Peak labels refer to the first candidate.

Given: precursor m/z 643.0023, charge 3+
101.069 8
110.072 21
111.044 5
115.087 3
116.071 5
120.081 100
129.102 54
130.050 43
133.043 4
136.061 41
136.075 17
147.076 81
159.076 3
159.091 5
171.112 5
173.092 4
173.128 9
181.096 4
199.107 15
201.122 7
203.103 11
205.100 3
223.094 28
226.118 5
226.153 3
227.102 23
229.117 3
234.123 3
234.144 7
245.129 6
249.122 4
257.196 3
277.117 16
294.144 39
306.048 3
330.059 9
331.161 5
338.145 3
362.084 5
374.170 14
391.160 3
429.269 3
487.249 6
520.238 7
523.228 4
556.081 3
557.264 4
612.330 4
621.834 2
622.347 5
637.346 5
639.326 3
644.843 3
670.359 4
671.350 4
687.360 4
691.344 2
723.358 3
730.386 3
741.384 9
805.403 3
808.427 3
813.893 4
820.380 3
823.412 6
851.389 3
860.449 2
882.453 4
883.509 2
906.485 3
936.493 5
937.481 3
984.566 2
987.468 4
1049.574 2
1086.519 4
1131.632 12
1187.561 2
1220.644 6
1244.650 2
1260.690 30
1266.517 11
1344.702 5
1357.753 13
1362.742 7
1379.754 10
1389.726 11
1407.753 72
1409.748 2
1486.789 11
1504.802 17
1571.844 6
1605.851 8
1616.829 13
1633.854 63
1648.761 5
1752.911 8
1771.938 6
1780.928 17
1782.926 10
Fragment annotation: y1 (147.076) | y2 (294.144) | y4 (520.238) | b2 (257.196) | b2²⁺ (129.102) | b9 (984.566) | b10 (1131.632) | b11 (1260.690) | b12 (1407.753) | b13 (1504.802) | b14 (1633.854) | b15 (1780.928) | y1-NH3 (130.050) | y2-NH3 (277.117) | b11-H2O²⁺ (621.834) | b13-H2O (1486.789) | b14-NH3 (1616.829) | b14-H2O²⁺ (808.427) | b15-NH3²⁺ (882.453) | a12 (1379.754) | a14 (1605.851) | int TG (159.076) | int PE-CO (199.107) | int PE (227.102) | int FP (245.129) | int EFP (374.170) | int NFE (391.160) | immonium F (120.081)
Peptide: KKLTGKDVNFEFPEFQ (99%)
Molecular formula: C90H135N21O26
Monoisotopic mass: 1925.9887 Da
Intensity explained: 60%
Cleavages seen: 8 of 15
Order not fixed by the main ion series: L3-N9

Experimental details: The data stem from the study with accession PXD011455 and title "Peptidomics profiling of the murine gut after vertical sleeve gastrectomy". The specimen is from Mus musculus. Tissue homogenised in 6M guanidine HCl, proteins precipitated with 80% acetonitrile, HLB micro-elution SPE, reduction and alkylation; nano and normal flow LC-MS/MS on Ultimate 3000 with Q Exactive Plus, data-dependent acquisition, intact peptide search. Sample conditions: extract: 80% acetonitrile supernatant, HLB solid phase extraction, reduced and alkylated peptides. Enzyme field: none; sample not digested.